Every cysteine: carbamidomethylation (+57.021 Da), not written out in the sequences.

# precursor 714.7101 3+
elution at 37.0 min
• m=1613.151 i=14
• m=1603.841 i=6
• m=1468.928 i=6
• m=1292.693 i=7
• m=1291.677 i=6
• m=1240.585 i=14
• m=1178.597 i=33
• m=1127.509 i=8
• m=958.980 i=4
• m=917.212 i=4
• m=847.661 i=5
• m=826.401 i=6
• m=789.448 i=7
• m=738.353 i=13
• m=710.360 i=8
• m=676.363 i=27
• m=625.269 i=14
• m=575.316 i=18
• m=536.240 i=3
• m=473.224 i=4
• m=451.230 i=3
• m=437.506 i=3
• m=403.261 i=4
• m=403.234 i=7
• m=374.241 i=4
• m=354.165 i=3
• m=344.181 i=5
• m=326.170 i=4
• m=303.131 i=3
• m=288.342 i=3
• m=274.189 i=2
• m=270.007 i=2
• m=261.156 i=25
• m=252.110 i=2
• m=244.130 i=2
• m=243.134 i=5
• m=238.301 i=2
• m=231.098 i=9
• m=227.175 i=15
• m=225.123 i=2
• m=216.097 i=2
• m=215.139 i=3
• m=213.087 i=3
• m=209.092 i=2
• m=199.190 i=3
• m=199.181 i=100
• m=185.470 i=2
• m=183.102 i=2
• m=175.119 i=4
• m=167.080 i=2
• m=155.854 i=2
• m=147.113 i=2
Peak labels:
147.113	y1
261.156	y2
374.241	y3
575.316	y5
676.363	y6
789.448	y7
1178.597	y11
1291.677	y12
227.175	b2
244.130	y2-NH3
199.181	a2
215.139	internal IT
216.097	internal SQ
252.110	internal NH
303.131	internal SSQ
Candidate: LISASQNHLSSSQITSNINK (90%)
Modifications: none
Molecular formula: C89H152N28O33
Calculated monoisotopic mass: 2141.1077 Da
Mass error: +0.4 ppm
Cleavages seen: 9 of 19
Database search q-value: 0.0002
From protein: Sec31-related protein (A0A3Q0KVF0)

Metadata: Sample: Schistosoma mansoni. Sample details: material: esophageal fragment; time: adult, 45 days after mouse infection. Proteolytic enzyme: trypsin.